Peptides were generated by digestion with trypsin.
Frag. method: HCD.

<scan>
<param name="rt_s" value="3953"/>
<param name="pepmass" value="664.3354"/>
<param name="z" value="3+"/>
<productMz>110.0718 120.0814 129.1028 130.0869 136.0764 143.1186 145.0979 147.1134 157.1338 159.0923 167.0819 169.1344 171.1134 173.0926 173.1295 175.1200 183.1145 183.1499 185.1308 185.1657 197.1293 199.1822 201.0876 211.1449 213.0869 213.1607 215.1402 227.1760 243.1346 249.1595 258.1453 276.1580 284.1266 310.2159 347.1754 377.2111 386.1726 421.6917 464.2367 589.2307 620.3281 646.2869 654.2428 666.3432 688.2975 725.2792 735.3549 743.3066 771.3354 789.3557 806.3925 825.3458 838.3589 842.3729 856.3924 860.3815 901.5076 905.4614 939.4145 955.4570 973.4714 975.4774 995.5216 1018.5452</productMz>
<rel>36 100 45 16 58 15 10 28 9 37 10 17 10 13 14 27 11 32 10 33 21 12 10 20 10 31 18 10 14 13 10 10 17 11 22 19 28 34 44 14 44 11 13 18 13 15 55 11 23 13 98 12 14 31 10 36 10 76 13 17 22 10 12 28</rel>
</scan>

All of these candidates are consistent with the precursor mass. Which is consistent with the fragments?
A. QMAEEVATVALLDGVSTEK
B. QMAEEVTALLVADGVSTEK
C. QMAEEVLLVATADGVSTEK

B. How many b and y ions match? 8 for A, 13 for B and 8 for C.

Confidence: 99%
Matched peaks: y1-H2O = 129.1028, y1-NH3 = 130.0869, y1 = 147.1134, y2-H2O = 258.1453, y2 = 276.1580, y4 = 464.2367, b5 = 589.2307, y6 = 620.3281, b6 = 688.2975, y7 = 735.3549, b7-H2O = 771.3354, b7 = 789.3557, y8 = 806.3925, b8-H2O = 842.3729, b8 = 860.3815, y9 = 905.4614, b9-H2O = 955.4570, b9 = 973.4714, y10 = 1018.5452